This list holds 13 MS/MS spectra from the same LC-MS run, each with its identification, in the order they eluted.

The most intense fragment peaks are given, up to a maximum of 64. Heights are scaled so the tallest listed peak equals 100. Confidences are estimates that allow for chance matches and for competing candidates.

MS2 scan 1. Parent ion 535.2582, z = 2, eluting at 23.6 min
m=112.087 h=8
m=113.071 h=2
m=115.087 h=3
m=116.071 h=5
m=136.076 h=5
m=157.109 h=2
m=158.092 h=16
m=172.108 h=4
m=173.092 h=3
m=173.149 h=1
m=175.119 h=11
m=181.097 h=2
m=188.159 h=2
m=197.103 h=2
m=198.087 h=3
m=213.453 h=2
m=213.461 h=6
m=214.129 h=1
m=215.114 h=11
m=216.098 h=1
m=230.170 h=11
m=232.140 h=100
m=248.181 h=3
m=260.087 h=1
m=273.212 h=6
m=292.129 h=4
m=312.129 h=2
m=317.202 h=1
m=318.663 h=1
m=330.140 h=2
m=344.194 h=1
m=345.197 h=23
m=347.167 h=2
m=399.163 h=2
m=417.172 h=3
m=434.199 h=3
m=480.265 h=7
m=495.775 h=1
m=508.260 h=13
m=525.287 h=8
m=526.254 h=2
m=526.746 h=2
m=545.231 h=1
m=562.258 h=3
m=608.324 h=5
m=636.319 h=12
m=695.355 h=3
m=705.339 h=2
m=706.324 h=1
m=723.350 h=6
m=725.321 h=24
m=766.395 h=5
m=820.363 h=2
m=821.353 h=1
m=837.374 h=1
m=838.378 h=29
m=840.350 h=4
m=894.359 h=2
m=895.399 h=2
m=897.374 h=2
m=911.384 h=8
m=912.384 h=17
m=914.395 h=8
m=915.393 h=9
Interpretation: [TMT6plex]-DYQSDGR - confident
Elemental formula: C41[13C]4H69N12[15N]O17; Share of listed intensity explained: 75%
Peak assignments: Imm-R-17 at 112.087 | Imm-Y at 136.076 | y1-18 at 157.109 | y1-17 at 158.092 | y1 at 175.119 | int QS-18 at 198.087 | y2-18 at 214.129 | y2-17 at 215.114 | int QS at 216.098 | cleaved tag at 230.170 | y2 at 232.140 | int SDG at 260.087 | int YQ at 292.129 | a1 at 317.202 | y3-17 at 330.140 | b1 at 345.197 | y3 at 347.167 | y4-17 at 417.172 | y4 at 434.199 | a2 at 480.265 | b2 at 508.260 | p-18^2 at 526.254 | p-17^2 at 526.746 | y5-17 at 545.231 | y5 at 562.258 | a3 at 608.324 | b3 at 636.319 | a4 at 695.355 | b4-18 at 705.339 | b4-17 at 706.324 | b4 at 723.350 | y6 at 725.321 | b5-18 at 820.363 | b5-17 at 821.353 | b5 at 838.378 | b6 at 895.399

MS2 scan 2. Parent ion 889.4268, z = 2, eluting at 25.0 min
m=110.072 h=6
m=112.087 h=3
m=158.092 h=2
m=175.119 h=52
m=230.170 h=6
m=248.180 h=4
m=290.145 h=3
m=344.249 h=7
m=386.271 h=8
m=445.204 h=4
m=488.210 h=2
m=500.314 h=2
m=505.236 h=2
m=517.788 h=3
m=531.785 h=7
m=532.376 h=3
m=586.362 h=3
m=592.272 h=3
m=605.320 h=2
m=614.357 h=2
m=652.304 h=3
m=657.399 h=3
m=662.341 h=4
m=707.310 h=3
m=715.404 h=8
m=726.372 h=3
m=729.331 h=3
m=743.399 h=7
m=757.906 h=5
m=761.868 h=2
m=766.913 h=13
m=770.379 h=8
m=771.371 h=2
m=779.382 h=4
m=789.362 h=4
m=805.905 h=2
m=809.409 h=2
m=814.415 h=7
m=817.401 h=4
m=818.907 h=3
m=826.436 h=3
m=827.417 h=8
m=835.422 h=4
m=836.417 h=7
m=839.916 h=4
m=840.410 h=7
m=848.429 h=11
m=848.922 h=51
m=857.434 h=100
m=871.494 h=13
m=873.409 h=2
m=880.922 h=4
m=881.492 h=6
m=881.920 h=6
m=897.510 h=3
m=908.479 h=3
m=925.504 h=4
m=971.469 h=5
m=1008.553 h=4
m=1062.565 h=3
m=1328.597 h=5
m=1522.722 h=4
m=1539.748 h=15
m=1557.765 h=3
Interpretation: [TMT6plex]-RNNEM[Oxidation]VHFNTDR - confident
Elemental formula: C70[13C]4H117N24[15N]O24S; Share of listed intensity explained: 52%
Peak assignments: Imm-H at 110.072 | Imm-R-17 at 112.087 | y1-17 at 158.092 | y1 at 175.119 | cleaved tag at 230.170 | y2 at 290.145 | b1 at 386.271 | y4-17 at 488.210 | b2 at 500.314 | y4 at 505.236 | a3 at 586.362 | b3 at 614.357 | y5 at 652.304 | a4 at 715.404 | b4-17 at 726.372 | b4 at 743.399 | y6 at 789.362 | b5-64 at 826.436 | p-64^2 at 857.434 | b5-17 at 873.409 | p-17^2 at 880.922 | b6-64 at 925.504 | y8-64 at 971.469 | b7-64 at 1062.565 | y11-64 at 1328.597 | b11-64 at 1539.748

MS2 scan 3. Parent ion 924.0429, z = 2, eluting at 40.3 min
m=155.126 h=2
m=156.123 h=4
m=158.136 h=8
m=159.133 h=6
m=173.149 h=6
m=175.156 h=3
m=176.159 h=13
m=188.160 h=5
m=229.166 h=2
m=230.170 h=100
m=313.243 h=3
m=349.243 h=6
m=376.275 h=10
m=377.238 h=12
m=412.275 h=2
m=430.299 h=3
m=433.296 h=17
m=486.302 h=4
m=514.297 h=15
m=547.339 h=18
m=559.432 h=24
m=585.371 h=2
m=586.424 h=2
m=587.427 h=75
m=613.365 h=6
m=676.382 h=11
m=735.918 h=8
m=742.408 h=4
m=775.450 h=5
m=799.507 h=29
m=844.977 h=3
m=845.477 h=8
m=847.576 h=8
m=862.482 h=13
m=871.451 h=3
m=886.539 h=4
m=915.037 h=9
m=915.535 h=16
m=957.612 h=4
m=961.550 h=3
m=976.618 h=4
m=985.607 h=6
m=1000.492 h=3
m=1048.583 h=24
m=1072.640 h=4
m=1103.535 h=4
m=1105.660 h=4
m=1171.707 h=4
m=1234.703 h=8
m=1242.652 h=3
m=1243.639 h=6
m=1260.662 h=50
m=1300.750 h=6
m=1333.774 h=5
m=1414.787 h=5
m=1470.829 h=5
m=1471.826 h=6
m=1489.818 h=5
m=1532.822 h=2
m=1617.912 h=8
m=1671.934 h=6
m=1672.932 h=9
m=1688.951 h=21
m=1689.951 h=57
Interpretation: [TMT6plex]-K[TMT6plex]PDSVSVENGK[TMT6plex] - confident
Elemental formula: C72[13C]12H142N17[15N]3O25; Share of listed intensity explained: 61%
Peak assignments: cleaved tag at 230.170 | y1 at 376.275 | y2 at 433.296 | y3 at 547.339 | a1 at 559.432 | b1 at 587.427 | y4 at 676.382 | y5 at 775.450 | b3 at 799.507 | y6 at 862.482 | b4 at 886.539 | p-18^2 at 915.037 | p-17^2 at 915.535 | a5 at 957.612 | y7 at 961.550 | b5 at 985.607 | y8 at 1048.583 | b6 at 1072.640 | b7 at 1171.707 | y10-18 at 1242.652 | y10-17 at 1243.639 | y10 at 1260.662 | b8 at 1300.750 | b9 at 1414.787 | b10 at 1471.826
Likely interfering peptide: [TMT6plex]-FHVEEEGK[TMT6plex]GK[TMT6plex] (2+, m/z 924.03): b2 at 514.297 | b3 at 613.365 | b4 at 742.408 | y4 at 847.576 | b5 at 871.451 | y5 at 976.618 | b6 at 1000.492 | y6 at 1105.660 | y7 at 1234.703 | y8 at 1333.774 | y9 at 1470.829

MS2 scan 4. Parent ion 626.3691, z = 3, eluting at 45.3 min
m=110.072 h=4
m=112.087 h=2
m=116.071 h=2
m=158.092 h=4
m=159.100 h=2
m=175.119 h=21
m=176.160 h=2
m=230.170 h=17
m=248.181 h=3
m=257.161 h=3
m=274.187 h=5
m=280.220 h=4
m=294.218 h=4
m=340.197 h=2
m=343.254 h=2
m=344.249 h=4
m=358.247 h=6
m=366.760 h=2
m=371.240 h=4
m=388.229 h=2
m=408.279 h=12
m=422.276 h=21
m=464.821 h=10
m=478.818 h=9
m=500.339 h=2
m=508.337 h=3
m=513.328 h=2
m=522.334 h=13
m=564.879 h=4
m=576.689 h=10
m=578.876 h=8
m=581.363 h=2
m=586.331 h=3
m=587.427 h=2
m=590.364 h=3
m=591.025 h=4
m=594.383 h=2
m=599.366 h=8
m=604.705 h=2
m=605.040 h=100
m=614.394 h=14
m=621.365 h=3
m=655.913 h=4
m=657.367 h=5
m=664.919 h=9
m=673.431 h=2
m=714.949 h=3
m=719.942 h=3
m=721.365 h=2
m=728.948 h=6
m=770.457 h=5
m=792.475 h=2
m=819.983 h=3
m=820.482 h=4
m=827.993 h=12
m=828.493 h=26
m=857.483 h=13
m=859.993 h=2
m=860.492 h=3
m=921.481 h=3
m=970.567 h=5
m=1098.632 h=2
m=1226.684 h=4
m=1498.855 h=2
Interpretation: [TMT6plex]-K[TMT6plex]QQISLATQM[Oxidation]VR - confident
Elemental formula: C75[13C]8H147N21[15N]2O23S; Share of listed intensity explained: 64%
Peak assignments: Imm-R-17 at 112.087 | y1-17 at 158.092 | y1 at 175.119 | cleaved tag at 230.170 | y2-17 at 257.161 | y2 at 274.187 | b1^2 at 294.218 | b2^2 at 358.247 | b3^2 at 422.276 | b4^2 at 478.818 | b5-18^2 at 513.328 | b5^2 at 522.334 | b6^2 at 578.876 | y5-64 at 586.331 | b1 at 587.427 | p-64^3 at 605.040 | b7^2 at 614.394 | b8-18^2 at 655.913 | y6-64 at 657.367 | b8^2 at 664.919 | b9-18^2 at 719.942 | y6 at 721.365 | b9^2 at 728.948 | y8-64 at 857.483 | y8 at 921.481 | y9-64 at 970.567 | y10-64 at 1098.632 | y11-64 at 1226.684

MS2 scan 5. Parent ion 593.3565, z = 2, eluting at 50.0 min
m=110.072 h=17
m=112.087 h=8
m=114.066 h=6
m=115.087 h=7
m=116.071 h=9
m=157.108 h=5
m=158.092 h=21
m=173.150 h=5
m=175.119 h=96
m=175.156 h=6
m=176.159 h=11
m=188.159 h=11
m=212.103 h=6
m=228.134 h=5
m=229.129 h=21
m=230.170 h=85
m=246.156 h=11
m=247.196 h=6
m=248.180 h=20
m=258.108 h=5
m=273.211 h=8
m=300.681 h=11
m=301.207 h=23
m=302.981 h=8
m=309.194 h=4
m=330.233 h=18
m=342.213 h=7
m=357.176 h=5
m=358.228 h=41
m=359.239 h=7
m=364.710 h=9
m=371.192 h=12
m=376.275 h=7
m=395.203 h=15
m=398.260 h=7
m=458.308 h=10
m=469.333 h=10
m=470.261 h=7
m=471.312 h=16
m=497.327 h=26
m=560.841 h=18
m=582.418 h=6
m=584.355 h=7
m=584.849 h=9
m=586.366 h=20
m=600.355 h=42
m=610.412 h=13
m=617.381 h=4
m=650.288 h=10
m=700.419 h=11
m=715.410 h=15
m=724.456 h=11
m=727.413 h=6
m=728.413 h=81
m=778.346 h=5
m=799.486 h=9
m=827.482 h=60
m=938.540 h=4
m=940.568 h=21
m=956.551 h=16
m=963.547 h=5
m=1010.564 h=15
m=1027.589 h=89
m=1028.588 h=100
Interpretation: [TMT6plex]-QLEQVIAR - confident
Elemental formula: C49[13C]4H93N14[15N]O15; Share of listed intensity explained: 55%
Peak assignments: Imm-R-17 at 112.087 | y1-18 at 157.108 | y1-17 at 158.092 | y1 at 175.119 | int QV at 228.134 | y2-17 at 229.129 | cleaved tag at 230.170 | y2 at 246.156 | int EQ at 258.108 | a1 at 330.233 | y3-17 at 342.213 | int EQV at 357.176 | b1 at 358.228 | y3 at 359.239 | int LEQ at 371.192 | y4 at 458.308 | int LEQV at 470.261 | b2 at 471.312 | p-18^2 at 584.355 | p-17^2 at 584.849 | y5 at 586.366 | b3 at 600.355 | a4 at 700.419 | y6 at 715.410 | b4 at 728.413 | a5 at 799.486 | b5 at 827.482 | b6 at 940.568
Likely interfering peptide: [TMT6plex]-APVLNPNQGM[Oxidation]DYGR (3+, m/z 592.96): y3 at 395.203 | b2 at 398.260 | b3 at 497.327 | b4 at 610.412 | b5 at 724.456

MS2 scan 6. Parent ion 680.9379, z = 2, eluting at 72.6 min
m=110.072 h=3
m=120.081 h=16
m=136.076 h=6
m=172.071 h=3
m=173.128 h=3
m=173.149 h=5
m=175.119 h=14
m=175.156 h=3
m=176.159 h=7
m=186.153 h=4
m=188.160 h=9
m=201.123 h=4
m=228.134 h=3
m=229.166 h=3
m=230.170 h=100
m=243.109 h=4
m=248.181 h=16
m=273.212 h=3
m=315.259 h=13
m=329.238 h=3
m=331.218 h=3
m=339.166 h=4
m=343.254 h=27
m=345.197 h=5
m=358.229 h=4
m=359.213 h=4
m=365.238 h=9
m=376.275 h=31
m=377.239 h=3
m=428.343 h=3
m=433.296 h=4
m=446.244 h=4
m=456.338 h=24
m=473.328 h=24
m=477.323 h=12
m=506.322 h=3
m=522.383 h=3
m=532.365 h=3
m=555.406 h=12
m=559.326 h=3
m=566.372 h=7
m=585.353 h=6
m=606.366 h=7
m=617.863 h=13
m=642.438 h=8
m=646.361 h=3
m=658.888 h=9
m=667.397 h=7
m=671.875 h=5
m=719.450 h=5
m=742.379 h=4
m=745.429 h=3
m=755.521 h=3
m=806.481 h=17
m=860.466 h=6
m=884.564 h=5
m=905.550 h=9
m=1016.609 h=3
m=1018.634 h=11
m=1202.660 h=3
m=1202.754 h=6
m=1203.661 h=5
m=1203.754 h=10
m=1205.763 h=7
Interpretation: [TMT6plex]-LLVSLETK[TMT6plex] - confident
Elemental formula: C57[13C]8H115N11[15N]2O17; Share of listed intensity explained: 51%
Peak assignments: cleaved tag at 230.170 | a1 at 315.259 | b1 at 343.254 | y1 at 376.275 | a2 at 428.343 | b2 at 456.338 | y2 at 477.323 | b3 at 555.406 | y3 at 606.366 | b4 at 642.438 | y4 at 719.450 | b5 at 755.521 | y5 at 806.481 | b6 at 884.564 | y6 at 905.550 | y7 at 1018.634

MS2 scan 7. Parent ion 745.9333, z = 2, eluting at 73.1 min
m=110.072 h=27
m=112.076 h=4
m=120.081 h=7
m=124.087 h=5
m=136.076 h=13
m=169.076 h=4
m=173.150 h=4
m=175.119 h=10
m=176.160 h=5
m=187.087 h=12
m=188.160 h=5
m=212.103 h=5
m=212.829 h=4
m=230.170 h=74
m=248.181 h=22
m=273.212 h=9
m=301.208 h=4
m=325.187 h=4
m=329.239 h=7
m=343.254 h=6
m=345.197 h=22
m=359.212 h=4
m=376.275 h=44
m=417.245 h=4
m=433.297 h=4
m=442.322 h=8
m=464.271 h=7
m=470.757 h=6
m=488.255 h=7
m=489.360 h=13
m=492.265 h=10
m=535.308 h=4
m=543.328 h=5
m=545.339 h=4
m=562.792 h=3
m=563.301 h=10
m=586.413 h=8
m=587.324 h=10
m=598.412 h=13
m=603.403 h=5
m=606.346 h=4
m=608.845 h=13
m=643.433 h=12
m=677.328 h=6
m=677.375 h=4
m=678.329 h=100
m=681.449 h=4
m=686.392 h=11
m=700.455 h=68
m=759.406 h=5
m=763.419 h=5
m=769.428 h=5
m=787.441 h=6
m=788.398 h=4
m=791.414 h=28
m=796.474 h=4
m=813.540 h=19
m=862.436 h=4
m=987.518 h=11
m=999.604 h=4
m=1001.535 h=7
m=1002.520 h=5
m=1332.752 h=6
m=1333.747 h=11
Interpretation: [TMT6plex]-DFADIPNLK[TMT6plex] - confident
Elemental formula: C63[13C]8H113N13[15N]2O19; Share of listed intensity explained: 56%
Peak assignments: Imm-F at 120.081 | int PN at 212.103 | cleaved tag at 230.170 | int IPN at 325.187 | b1 at 345.197 | y1 at 376.275 | a2 at 464.271 | y2 at 489.360 | b2 at 492.265 | a3 at 535.308 | b3 at 563.301 | y3 at 603.403 | b4 at 678.329 | y4 at 700.455 | a5 at 763.419 | b5 at 791.414 | y5 at 813.540 | y7 at 999.604

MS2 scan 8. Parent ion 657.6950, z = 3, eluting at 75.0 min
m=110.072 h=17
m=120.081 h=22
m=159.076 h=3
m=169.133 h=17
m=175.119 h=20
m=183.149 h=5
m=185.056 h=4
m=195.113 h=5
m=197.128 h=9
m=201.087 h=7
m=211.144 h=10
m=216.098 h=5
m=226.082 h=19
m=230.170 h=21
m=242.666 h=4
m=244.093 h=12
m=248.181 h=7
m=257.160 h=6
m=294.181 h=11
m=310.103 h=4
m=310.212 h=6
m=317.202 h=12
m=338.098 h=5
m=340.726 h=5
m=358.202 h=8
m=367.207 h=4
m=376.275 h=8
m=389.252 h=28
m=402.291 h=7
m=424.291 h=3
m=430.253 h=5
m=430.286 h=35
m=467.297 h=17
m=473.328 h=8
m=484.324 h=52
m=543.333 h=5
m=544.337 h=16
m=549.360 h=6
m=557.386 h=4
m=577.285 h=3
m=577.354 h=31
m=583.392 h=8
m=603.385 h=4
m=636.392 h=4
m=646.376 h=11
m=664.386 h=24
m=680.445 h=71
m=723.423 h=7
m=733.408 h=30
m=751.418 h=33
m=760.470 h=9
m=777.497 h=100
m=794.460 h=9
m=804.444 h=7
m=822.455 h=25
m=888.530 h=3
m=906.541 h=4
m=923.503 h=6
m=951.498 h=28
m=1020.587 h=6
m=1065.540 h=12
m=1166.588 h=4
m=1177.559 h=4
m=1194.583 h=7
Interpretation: [TMT6plex]-SLFSSAENEPPVPLVR - confident
Elemental formula: C86[13C]4H144N21[15N]O27; Share of listed intensity explained: 89%
Peak assignments: Imm-F at 120.081 | int SA at 159.076 | int PV-28 at 169.133 | y1 at 175.119 | int PL-28 at 183.149 | int PP at 195.113 | int PV at 197.128 | int AE at 201.087 | int PL at 211.144 | int EN-28 at 216.098 | int EN-18 at 226.082 | cleaved tag at 230.170 | y4^2 at 242.666 | int EN at 244.093 | y2-17 at 257.160 | int PPV at 294.181 | int VPL at 310.212 | b1 at 317.202 | y6^2 at 340.726 | y7^2 at 389.252 | a2 at 402.291 | b2 at 430.286 | y4-17 at 467.297 | y4 at 484.324 | a3 at 549.360 | b3 at 577.354 | y5 at 583.392 | int PPVPLV at 603.385 | a4 at 636.392 | b4-18 at 646.376 | b4 at 664.386 | y6 at 680.445 | a5 at 723.423 | b5-18 at 733.408 | b5 at 751.418 | y7-17 at 760.470 | y7 at 777.497 | a6 at 794.460 | b6-18 at 804.444 | b6 at 822.455 | y8-18 at 888.530 | y8 at 906.541 | a7 at 923.503 | b7 at 951.498 | y9 at 1020.587 | b8 at 1065.540 | a9 at 1166.588 | b9-17 at 1177.559 | b9 at 1194.583

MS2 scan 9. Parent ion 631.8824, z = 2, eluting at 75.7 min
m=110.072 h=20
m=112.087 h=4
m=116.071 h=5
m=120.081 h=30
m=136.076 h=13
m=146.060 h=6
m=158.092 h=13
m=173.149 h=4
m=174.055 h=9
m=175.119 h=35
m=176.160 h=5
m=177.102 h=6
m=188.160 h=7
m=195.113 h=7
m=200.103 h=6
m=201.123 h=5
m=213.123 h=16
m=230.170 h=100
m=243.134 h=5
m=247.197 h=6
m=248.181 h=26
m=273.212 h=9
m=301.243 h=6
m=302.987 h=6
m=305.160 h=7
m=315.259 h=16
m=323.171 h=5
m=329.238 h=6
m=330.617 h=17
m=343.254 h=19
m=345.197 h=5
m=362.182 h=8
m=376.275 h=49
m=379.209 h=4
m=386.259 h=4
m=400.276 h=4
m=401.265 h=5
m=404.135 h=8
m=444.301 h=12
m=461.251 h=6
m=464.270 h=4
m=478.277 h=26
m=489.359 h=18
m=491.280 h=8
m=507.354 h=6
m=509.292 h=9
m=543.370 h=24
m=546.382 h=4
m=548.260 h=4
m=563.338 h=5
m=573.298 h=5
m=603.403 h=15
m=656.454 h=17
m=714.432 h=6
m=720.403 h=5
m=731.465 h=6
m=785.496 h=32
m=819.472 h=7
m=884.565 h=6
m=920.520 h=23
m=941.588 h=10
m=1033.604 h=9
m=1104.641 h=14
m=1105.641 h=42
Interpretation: [TMT6plex]-LTVIEVGFR - confident
Elemental formula: C56[13C]4H100N13[15N]O15; Share of listed intensity explained: 49%
Peak assignments: Imm-R-17 at 112.087 | Imm-F at 120.081 | y1-17 at 158.092 | y1 at 175.119 | cleaved tag at 230.170 | y2-17 at 305.160 | a1 at 315.259 | b1 at 343.254 | y3-17 at 362.182 | y3 at 379.209 | b2 at 444.301 | y4-17 at 461.251 | y4 at 478.277 | b3 at 543.370 | b4 at 656.454 | y6 at 720.403 | b5 at 785.496 | y7 at 819.472 | b6 at 884.565 | y8 at 920.520 | b7 at 941.588

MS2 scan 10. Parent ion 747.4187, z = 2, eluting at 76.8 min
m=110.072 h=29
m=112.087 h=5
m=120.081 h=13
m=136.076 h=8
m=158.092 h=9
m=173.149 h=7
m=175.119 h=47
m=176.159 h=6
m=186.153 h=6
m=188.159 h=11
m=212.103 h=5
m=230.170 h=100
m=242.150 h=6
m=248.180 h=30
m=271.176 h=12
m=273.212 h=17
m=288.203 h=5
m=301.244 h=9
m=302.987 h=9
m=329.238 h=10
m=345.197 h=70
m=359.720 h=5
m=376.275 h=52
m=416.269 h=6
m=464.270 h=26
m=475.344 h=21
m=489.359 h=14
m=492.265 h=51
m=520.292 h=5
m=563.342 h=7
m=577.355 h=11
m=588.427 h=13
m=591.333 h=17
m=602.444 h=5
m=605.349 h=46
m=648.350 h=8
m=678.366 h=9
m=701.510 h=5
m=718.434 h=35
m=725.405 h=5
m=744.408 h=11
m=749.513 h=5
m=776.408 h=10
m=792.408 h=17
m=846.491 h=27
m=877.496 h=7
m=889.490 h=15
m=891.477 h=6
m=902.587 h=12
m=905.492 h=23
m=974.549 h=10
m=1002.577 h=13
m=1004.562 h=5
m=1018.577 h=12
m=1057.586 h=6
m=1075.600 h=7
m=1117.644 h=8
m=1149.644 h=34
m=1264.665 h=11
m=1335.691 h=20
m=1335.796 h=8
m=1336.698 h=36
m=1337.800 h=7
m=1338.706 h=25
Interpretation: [TMT6plex]-DFLLQQTMLR - confident
Elemental formula: C64[13C]4H113N16[15N]O18S; Share of listed intensity explained: 52%
Peak assignments: Imm-R-17 at 112.087 | Imm-F at 120.081 | y1-17 at 158.092 | y1 at 175.119 | cleaved tag at 230.170 | int LQ at 242.150 | y2-17 at 271.176 | y2 at 288.203 | b1 at 345.197 | a2 at 464.270 | b2 at 492.265 | y4 at 520.292 | a3 at 577.355 | b3 at 605.349 | y5 at 648.350 | b4 at 718.434 | y6 at 776.408 | b5 at 846.491 | y7 at 889.490 | b6 at 974.549 | y8 at 1002.577 | b7-18 at 1057.586 | b7 at 1075.600 | y9 at 1149.644
Likely interfering peptide: [TMT6plex]-DFVSNLIVK[TMT6plex] (2+, m/z 746.96): y1 at 376.275 | y2 at 475.344 | y3 at 588.427 | b3 at 591.333 | b4 at 678.366 | y4 at 701.510 | b5 at 792.408 | y6 at 902.587 | b6 at 905.492 | b7 at 1018.577 | b8 at 1117.644

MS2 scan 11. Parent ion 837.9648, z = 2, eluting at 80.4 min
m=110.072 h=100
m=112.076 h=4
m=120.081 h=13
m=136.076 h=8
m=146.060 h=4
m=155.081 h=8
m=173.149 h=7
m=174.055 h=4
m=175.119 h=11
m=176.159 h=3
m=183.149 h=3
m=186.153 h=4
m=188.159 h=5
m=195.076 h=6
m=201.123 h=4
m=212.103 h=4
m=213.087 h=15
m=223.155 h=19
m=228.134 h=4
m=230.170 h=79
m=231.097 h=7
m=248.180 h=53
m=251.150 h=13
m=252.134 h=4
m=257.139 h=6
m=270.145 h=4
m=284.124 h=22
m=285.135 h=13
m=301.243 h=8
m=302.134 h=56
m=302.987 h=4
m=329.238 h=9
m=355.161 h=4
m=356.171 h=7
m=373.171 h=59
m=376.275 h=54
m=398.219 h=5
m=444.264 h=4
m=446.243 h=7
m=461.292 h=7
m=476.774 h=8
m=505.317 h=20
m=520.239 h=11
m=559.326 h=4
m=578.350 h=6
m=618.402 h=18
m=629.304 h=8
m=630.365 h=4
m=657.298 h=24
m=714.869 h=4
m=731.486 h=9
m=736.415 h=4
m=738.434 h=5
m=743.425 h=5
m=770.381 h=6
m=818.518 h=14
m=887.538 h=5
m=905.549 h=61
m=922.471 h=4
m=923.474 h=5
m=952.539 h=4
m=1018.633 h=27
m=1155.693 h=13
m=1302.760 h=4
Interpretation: [Acetyl]-STAAFHISSLLEK[TMT6plex] - confident
Elemental formula: C73[13C]4H124N17[15N]O23; Share of listed intensity explained: 76%
Peak assignments: Imm-H at 110.072 | Imm-F at 120.081 | int IS at 201.123 | b2-18 at 213.087 | int HI-28 at 223.155 | cleaved tag at 230.170 | b2 at 231.097 | int HI at 251.150 | int FH-28 at 257.139 | b3-18 at 284.124 | int FH at 285.135 | b3 at 302.134 | b4-18 at 355.161 | int AFH at 356.171 | b4 at 373.171 | y1 at 376.275 | int FHI at 398.219 | y2 at 505.317 | b5 at 520.239 | y8^2 at 578.350 | y3 at 618.402 | a6 at 629.304 | b6 at 657.298 | y4 at 731.486 | b7 at 770.381 | y5 at 818.518 | y6-18 at 887.538 | y6 at 905.549 | y7 at 1018.633 | y8 at 1155.693 | y9 at 1302.760

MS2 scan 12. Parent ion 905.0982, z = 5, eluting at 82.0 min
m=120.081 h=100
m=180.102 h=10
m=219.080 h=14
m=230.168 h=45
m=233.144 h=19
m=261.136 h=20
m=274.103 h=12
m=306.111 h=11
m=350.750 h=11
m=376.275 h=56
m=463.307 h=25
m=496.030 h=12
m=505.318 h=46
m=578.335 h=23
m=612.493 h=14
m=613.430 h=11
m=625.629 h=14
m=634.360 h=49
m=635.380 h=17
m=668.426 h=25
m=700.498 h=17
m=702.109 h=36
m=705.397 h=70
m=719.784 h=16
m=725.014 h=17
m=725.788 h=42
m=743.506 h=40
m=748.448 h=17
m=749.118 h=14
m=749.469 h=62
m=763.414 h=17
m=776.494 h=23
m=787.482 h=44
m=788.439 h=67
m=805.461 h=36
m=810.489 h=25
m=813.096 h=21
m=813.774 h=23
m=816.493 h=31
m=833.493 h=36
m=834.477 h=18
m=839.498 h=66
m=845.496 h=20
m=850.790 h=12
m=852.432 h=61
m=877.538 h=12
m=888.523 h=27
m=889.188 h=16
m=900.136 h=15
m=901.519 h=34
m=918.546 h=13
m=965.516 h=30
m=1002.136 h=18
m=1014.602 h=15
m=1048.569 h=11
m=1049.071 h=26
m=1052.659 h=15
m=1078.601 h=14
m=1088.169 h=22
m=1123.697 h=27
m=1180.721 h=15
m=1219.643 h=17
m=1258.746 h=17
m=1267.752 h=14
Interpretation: [TMT6plex]-LK[TMT6plex]PAFIK[TMT6plex]PYGTVTAANSSFLTDGASAM[Oxidation]LIM[Oxidation]AEEK[TMT6plex] - probable
Elemental formula: C193[13C]16H338N42[15N]4O59S2; Share of listed intensity explained: 61%
Peak assignments: Imm-F at 120.081 | int AM[Oxidation] at 219.080 | cleaved tag at 230.168 | int TDG at 274.103 | int SAM[Oxidation] at 306.111 | y1 at 376.275 | y2 at 505.318 | y3 at 634.360 | b12^3 at 668.426 | b13^3 at 702.109 | y4 at 705.397 | b14^3 at 725.788 | b7^2 at 743.506 | b15^3 at 749.469 | b16^3 at 787.482 | y5-64 at 788.439 | b17^3 at 816.493 | b18^3 at 845.496 | y5 at 852.432 | y6-64 at 901.519 | y6 at 965.516 | b12^2 at 1002.136 | y7-64 at 1014.602 | b13^2 at 1052.659 | y7 at 1078.601 | b14^2 at 1088.169 | b15^2 at 1123.697 | b16^2 at 1180.721 | b18-18^2 at 1258.746 | b18^2 at 1267.752

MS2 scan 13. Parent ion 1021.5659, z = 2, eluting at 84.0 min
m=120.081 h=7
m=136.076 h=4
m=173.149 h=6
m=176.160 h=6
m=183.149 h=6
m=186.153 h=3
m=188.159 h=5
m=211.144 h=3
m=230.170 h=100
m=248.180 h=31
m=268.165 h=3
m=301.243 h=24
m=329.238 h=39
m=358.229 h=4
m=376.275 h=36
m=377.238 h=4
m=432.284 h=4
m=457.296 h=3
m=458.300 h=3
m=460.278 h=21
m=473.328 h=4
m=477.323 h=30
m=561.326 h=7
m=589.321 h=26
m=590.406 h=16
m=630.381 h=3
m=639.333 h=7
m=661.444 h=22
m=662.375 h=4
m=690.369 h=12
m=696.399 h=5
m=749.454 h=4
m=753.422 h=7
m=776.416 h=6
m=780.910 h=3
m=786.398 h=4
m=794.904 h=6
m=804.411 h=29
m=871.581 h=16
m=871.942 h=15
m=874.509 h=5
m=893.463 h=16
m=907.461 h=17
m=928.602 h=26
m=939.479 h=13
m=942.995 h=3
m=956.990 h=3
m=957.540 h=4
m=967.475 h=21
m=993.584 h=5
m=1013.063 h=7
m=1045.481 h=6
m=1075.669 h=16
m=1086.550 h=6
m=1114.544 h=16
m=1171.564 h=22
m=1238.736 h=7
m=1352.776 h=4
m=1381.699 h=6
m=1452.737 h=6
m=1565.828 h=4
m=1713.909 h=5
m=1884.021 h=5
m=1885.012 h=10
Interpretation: [TMT6plex]-VMETNYFGPIALTK[TMT6plex] - confident
Elemental formula: C89[13C]8H154N18[15N]2O25S; Share of listed intensity explained: 75%
Peak assignments: Imm-F at 120.081 | Imm-Y at 136.076 | int PI-28 at 183.149 | int PI at 211.144 | cleaved tag at 230.170 | int GPI at 268.165 | a1 at 301.243 | b1 at 329.238 | y1 at 376.275 | a2 at 432.284 | b2 at 460.278 | y2 at 477.323 | a3 at 561.326 | b3 at 589.321 | y3 at 590.406 | y4 at 661.444 | a4 at 662.375 | b4 at 690.369 | a5 at 776.416 | b5-18 at 786.398 | b5 at 804.411 | y6 at 871.581 | y7 at 928.602 | a6 at 939.479 | b6 at 967.475 | p-17^2 at 1013.063 | y8 at 1075.669 | a7 at 1086.550 | b7 at 1114.544 | b8 at 1171.564 | y9 at 1238.736 | y10 at 1352.776 | b10 at 1381.699 | b11 at 1452.737 | b12 at 1565.828 | y13 at 1713.909

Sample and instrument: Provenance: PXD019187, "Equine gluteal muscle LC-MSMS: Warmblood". The origin of the sample is Equus caballus. Experimental condition: strain: Warmblood; material: gluteus medius muscle; mixed groups: myofibrillar myopathy and control horses in one TMT10 set; extract: RIPA buffer protein extract, tryptic peptides. Digestion enzyme: trypsin. Note that the instrument was Q Exactive HF.